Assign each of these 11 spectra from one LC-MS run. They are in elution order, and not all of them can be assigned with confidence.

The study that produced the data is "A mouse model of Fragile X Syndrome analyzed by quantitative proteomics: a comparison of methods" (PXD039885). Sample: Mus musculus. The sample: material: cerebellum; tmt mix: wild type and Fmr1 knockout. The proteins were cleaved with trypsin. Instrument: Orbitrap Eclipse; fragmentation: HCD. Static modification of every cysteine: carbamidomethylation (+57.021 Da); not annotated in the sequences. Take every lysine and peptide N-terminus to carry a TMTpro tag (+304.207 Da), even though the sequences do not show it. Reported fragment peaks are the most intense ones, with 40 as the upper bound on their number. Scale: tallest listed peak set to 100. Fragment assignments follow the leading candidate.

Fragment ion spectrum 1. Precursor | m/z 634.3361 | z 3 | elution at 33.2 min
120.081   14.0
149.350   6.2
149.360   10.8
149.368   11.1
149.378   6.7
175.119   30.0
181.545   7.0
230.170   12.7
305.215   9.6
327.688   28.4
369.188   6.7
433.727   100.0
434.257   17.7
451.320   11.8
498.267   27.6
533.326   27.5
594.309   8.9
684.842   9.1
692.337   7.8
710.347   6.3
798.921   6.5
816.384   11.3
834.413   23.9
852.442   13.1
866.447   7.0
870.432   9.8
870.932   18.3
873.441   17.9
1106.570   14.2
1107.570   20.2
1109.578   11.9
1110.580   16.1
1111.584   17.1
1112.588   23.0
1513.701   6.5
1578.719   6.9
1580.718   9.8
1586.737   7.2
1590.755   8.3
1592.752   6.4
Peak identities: tag ion at 305.215 | y1+ at 451.320 | b2+ at 533.326 | y8++ at 684.842
Peptide call: LDMEEEERNK
ID confidence: uncertain
Could also be: -

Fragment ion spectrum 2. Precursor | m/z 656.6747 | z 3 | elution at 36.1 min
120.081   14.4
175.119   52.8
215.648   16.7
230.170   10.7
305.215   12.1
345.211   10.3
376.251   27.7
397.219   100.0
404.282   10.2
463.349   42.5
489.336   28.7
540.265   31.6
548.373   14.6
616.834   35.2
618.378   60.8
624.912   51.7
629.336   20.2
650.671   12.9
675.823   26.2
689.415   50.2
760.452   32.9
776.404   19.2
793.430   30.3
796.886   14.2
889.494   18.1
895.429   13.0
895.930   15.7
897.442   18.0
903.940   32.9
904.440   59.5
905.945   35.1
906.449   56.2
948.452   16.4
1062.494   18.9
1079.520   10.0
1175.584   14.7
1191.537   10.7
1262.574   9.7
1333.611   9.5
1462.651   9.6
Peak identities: immonium F at 120.081 | y1+ at 175.119 | y3++ at 215.648 | tag ion at 305.215 | b1+ at 376.251 | y6++ at 397.219 | b2+ at 489.336 | y9++ at 540.265 | b3+ at 618.378 | y5-NH3+ at 629.336 | precursor-H2O+++ at 650.671 | y12++ at 675.823 | b4+ at 689.415 | b5+ at 760.452 | y6-NH3+ at 776.404 | y6+ at 793.430 | y14++ at 796.886 | b6+ at 889.494 | y8-NH3+ at 948.452 | y9-NH3+ at 1062.494 | y9+ at 1079.520 | b9+ at 1175.584 | y10-NH3+ at 1191.537 | y11-NH3+ at 1262.574 | y12-NH3+ at 1333.611 | y13-NH3+ at 1462.651
Peptide call: AIEAAENGDFSEVRR
ID confidence: secure
Could also be: -
Monoisotopic mass: 1967.0033 Da
Source protein: Protein adenylyltransferase SelO, mitochondrial (Selenoo, Q9DBC0)
Location: 605-619

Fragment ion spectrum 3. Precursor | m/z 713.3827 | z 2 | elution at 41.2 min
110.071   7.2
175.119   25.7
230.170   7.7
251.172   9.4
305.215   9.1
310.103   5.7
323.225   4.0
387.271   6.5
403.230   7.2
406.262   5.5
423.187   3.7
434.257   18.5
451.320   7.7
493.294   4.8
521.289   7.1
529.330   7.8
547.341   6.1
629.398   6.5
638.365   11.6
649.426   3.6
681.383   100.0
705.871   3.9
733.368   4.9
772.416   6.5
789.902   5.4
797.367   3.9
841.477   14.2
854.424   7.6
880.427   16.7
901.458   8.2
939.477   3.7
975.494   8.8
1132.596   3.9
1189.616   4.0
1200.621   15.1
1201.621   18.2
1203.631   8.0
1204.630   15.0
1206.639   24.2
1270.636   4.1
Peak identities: y1+ at 175.119 | tag ion at 305.215 | y3+ at 387.271 | b1+ at 406.262 | a2+ at 493.294 | b2+ at 521.289 | y5+ at 629.398 | precursor-CH4SO++ at 681.383 | b4-CH4SO+ at 733.368 | b4+ at 797.367 | y7-CH4SO+ at 841.477 | b6-CH4SO+ at 975.494
Peptide call: TDM[+15.9949]ELEVLR
ID confidence: probable
Could also be: -
Monoisotopic mass: 1424.7506 Da
Source protein: Xaa-Pro dipeptidase (Pepd, Q11136)
Location: 188-196

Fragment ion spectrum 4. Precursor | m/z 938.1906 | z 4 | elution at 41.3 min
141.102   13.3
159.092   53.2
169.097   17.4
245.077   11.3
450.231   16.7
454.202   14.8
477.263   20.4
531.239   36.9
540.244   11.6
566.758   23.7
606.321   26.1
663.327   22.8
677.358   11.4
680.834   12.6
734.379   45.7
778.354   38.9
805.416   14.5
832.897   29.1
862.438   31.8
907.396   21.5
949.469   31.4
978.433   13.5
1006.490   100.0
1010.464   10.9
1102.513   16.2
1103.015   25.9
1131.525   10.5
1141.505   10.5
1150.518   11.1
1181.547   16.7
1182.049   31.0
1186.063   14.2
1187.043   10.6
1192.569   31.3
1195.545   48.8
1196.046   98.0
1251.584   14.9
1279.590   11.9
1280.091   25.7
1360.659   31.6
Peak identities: PA-CO internal at 141.102 | immonium W at 159.092 | PA internal at 169.097 | ED internal at 245.077 | y4+ at 450.231 | b2+ at 477.263 | PAQQD internal at 540.244 | y6+ at 606.321 | b4+ at 663.327 | y7+ at 677.358 | y15++ at 680.834 | y8+ at 734.379 | b5+ at 778.354 | y9+ at 805.416 | b14++ at 832.897 | y10+ at 862.438 | b6+ at 907.396 | y11+ at 949.469 | b7+ at 978.433 | y12+ at 1006.490 | b19++ at 1102.513 | b19++ 13C at 1103.015 | b9+ at 1150.518 | b21-NH3++ at 1187.043 | y13+ at 1192.569 | b21++ at 1195.545 | b21++ 13C at 1196.046 | b23++ at 1279.590 | b23++ 13C at 1280.091 | y15+ at 1360.659
Peptide call: GDGEDEATAVMGARPAQQDGEPAWGSGAGAGVTSSR
ID confidence: secure
Could also be: -
Monoisotopic mass: 3748.7308 Da
Source protein: Reticulon-1 (Rtn1, Q8K0T0)
Location: 26-61

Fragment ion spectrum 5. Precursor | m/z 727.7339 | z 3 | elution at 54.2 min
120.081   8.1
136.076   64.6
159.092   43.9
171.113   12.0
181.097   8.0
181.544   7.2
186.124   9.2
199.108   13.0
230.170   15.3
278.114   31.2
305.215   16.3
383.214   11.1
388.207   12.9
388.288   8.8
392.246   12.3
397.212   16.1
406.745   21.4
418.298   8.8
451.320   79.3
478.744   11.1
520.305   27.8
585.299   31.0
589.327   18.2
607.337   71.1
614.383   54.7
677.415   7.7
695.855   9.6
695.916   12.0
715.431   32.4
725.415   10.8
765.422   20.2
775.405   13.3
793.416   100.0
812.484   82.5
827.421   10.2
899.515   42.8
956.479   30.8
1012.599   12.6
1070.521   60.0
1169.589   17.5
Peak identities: immonium Y at 136.076 | immonium W at 159.092 | PT-CO internal at 171.113 | PT-H2O internal at 181.097 | PT internal at 199.108 | YN internal at 278.114 | tag ion at 305.215 | b1+ at 392.246 | y4++ at 406.745 | y1+ at 451.320 | b2+ at 520.305 | b3-H2O+ at 589.327 | b3+ at 607.337 | y2+ at 614.383 | y3+ at 715.431 | a4+ at 765.422 | b4-H2O+ at 775.405 | b4+ at 793.416 | y4+ at 812.484 | y5+ at 899.515 | b5+ at 956.479 | y6+ at 1012.599 | b6+ at 1070.521 | b7+ at 1169.589
Peptide call: SQSWYNVLSPTYK
ID confidence: secure
Could also be: -
Monoisotopic mass: 2180.1763 Da
Source protein: Protein Aster-B (Gramd1b, Q80TI0)
Location: 80-92

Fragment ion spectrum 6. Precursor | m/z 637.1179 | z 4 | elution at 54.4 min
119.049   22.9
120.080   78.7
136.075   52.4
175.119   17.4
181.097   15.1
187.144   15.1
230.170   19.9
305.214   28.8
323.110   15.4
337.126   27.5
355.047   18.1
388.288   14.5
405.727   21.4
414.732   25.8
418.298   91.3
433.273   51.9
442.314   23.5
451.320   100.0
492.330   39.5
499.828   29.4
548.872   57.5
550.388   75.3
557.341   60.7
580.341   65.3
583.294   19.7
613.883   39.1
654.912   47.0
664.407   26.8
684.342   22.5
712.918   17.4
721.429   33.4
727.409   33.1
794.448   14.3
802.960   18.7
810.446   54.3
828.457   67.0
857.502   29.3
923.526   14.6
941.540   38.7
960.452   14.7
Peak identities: immonium F at 120.080 | immonium Y at 136.075 | tag ion at 305.214 | b1+ at 433.273 | y2++ at 442.314 | y1+ at 451.320 | y3++ at 499.828 | y4++ at 557.341 | b2+ at 580.341 | y5++ at 613.883 | y6++ at 664.407 | y7-NH3++ at 712.918 | y7++ at 721.429 | b3+ at 727.409 | y8-NH3++ at 794.448 | y8++ at 802.960 | b4-H2O+ at 810.446 | b4+ at 828.457 | b5-H2O+ at 923.526 | b5+ at 941.540
Peptide call: QFFTLYNTLDDKK
ID confidence: secure
Could also be: -
Monoisotopic mass: 2544.4410 Da
Source protein: Coiled-coil domain-containing protein 93 (Ccdc93, Q7TQK5)
Location: 515-527

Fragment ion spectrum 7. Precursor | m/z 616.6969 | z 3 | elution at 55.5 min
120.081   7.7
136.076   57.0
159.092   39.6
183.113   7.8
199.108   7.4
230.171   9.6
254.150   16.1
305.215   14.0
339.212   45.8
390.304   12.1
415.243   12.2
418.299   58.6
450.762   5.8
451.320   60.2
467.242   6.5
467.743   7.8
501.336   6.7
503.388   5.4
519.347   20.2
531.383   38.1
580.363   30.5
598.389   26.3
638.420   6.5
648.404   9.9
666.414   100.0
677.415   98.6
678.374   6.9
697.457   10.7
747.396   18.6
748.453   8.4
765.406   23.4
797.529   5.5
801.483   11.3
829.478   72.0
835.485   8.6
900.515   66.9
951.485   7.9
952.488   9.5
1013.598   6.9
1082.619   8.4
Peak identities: immonium F at 120.081 | immonium Y at 136.076 | tag ion at 305.215 | y3++ at 339.212 | a1+ at 390.304 | b1+ at 418.299 | y1+ at 451.320 | b2-H2O+ at 501.336 | b2+ at 519.347 | y2+ at 580.363 | a3+ at 638.420 | b3-H2O+ at 648.404 | b3+ at 666.414 | y3+ at 677.415 | y4+ at 748.453 | a4+ at 801.483 | b4+ at 829.478 | y5+ at 835.485 | b5+ at 900.515 | b6+ at 1013.598 | b7-H2O+ at 1082.619
Peptide call: LTFYALSAPEK
ID confidence: secure
Could also be: -
Monoisotopic mass: 1847.0690 Da
Source protein: Protein EFR3 homolog B (Efr3b, Q6ZQ18)
Location: 39-49
Probable second peptide in the scan: ATNSSWVVVFK (3+, m/z 616.03): y2+ at 598.389 | b4+ at 678.374 | y3+ at 697.457 | b5+ at 765.406 | b6+ at 951.485

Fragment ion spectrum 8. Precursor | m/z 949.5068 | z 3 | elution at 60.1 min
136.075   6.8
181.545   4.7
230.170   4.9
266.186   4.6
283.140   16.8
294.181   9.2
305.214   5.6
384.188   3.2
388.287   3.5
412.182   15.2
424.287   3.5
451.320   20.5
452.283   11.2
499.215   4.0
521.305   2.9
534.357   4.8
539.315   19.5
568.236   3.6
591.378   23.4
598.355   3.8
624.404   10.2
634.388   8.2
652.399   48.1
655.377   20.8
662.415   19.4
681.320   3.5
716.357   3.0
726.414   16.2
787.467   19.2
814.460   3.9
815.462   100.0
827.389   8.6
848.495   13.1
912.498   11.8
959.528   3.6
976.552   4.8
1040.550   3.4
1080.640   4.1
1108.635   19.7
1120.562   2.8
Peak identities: immonium Y at 136.075 | PGQ internal at 283.140 | PPV internal at 294.181 | tag ion at 305.214 | PGQE internal at 412.182 | a1+ at 424.287 | y1+ at 451.320 | b1+ at 452.283 | PGQES internal at 499.215 | b2-H2O+ at 521.305 | y2-CH4SO+ at 534.357 | b2+ at 539.315 | y3-CH4SO+ at 591.378 | y2+ at 598.355 | a3+ at 624.404 | b3-H2O+ at 634.388 | b3+ at 652.399 | y3+ at 655.377 | y4-CH4SO+ at 662.415 | y4+ at 726.414 | a4+ at 787.467 | b4+ at 815.462 | y5-CH4SO+ at 848.495 | y6-CH4SO+ at 976.552 | y6+ at 1040.550 | a7+ at 1080.640 | b7+ at 1108.635
Peptide call: FSLYPPVPGQESSLQWAGM[+15.9949]K
ID confidence: secure
Could also be: -
Monoisotopic mass: 2845.4970 Da
Source protein: Small ribosomal subunit protein uS11m (Mrps11, Q9DCA2)
Location: 57-76

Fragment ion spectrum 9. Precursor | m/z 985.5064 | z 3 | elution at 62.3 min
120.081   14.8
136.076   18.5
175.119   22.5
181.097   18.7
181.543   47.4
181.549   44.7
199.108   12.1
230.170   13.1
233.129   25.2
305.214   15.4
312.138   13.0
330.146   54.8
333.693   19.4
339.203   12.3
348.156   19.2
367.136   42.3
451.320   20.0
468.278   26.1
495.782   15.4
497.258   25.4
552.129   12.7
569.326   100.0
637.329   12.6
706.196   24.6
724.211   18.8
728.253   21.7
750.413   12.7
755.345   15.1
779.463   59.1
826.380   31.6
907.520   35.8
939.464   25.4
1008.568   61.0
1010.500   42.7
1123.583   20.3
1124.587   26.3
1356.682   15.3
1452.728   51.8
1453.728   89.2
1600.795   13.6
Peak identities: immonium F at 120.081 | immonium Y at 136.076 | y1+ at 175.119 | TP-H2O internal at 181.097 | TP internal at 199.108 | tag ion at 305.214 | PTM-H2O internal at 312.138 | PTM internal at 330.146 | PLQ internal at 339.203 | PYS internal at 348.156 | b1+ at 468.278 | y4+ at 497.258 | b2+ at 569.326 | y6+ at 755.345 | b4+ at 779.463 | y7+ at 826.380 | b5+ at 907.520 | y8+ at 939.464 | b6+ at 1008.568 | y9+ at 1010.500 | y10+ at 1123.583 | y10+ 13C at 1124.587 | y13+ at 1452.728 | y13+ 13C at 1453.728
Peptide call: YTPLQTPYSFPTMLALAEEGQHR
ID confidence: secure
Could also be: -
Monoisotopic mass: 2953.4969 Da
Source protein: CST complex subunit CTC1 (Ctc1, Q5SUQ9)
Location: 538-560

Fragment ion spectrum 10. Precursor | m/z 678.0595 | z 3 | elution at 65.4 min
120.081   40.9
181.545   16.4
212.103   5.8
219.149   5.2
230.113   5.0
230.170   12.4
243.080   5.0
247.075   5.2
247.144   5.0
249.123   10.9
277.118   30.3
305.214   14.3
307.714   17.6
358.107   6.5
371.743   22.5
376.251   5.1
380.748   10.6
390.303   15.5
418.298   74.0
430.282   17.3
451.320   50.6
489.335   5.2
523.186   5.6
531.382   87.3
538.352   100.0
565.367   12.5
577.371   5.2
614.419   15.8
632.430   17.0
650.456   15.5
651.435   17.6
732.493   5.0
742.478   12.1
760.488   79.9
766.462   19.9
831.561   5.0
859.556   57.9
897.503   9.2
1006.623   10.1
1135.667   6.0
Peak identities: immonium F at 120.081 | TQ-H2O internal at 212.103 | VF-CO internal at 219.149 | TQ internal at 230.113 | MD internal at 247.075 | VF internal at 247.144 | FE-CO internal at 249.123 | FE internal at 277.118 | tag ion at 305.214 | a1+ at 390.303 | b1+ at 418.298 | y1+ at 451.320 | FEMD internal at 523.186 | b2+ at 531.382 | y2+ at 538.352 | b3-H2O+ at 614.419 | b3+ at 632.430 | y3+ at 651.435 | a4+ at 732.493 | b4-H2O+ at 742.478 | b4+ at 760.488 | y4+ at 766.462 | a5+ at 831.561 | b5+ at 859.556 | y5+ at 897.503 | b6+ at 1006.623 | b7+ at 1135.667
Peptide call: IITQVFEMDISK
ID confidence: secure
Could also be: -
Monoisotopic mass: 2031.1571 Da
Source protein: TBC1 domain family member 4 (Tbc1d4, Q8BYJ6)
Location: 1168-1179

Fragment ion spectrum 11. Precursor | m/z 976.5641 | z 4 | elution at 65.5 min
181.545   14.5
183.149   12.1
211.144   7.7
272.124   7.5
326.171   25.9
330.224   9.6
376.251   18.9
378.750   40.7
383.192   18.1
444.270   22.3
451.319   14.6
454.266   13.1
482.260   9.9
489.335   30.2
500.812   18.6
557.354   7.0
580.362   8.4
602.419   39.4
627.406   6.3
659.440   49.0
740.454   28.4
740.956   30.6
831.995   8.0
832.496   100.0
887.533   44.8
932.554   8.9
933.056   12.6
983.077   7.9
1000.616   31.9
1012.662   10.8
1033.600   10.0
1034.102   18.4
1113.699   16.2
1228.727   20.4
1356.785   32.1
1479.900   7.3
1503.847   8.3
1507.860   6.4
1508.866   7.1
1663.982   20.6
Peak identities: PL-CO internal at 183.149 | PL internal at 211.144 | DGV internal at 272.124 | PLD internal at 326.171 | b1+ at 376.251 | PLDG internal at 383.192 | y1+ at 451.319 | PLDGV internal at 482.260 | b2+ at 489.335 | y2+ at 580.362 | b3+ at 602.419 | y5++ at 627.406 | b4+ at 659.440 | y7++ at 740.454 | y7++ 13C at 740.956 | y9++ at 832.496 | b6+ at 887.533 | y11++ at 932.554 | y11++ 13C at 933.056 | y12++ at 983.077 | b7+ at 1000.616 | y3+ at 1012.662 | y13++ at 1033.600 | y13++ 13C at 1034.102 | b8+ at 1113.699 | b9+ at 1228.727 | b10+ at 1356.785 | y7+ at 1479.900 | y22++ at 1508.866 | y9+ at 1663.982
Peptide call: AILGPMLLDQPLDGVTTSLPSPEQLKEK
ID confidence: secure
Could also be: -
Monoisotopic mass: 3902.2260 Da
Source protein: 1-phosphatidylinositol 4,5-bisphosphate phosphodiesterase delta-1 (Plcd1, Q8R3B1)
Location: 407-434